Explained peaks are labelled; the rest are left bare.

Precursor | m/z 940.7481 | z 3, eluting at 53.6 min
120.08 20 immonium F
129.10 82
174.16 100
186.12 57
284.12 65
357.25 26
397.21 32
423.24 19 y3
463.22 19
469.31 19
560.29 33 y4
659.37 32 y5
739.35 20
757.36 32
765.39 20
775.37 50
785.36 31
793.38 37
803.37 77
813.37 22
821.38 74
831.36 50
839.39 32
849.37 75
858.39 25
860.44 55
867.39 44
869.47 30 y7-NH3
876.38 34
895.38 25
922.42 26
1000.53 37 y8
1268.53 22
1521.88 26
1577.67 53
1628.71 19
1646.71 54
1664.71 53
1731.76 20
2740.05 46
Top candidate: PSAEDGDEELEDGTEM[+15.9949]VNNIVHTFR, 0.50; or P[+15.9949]SAEDGDEELEDGTEMVNNIVHTFR, 0.05
Too few site-determining ions to place the modification firmly.

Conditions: The sample was digested using trypsin.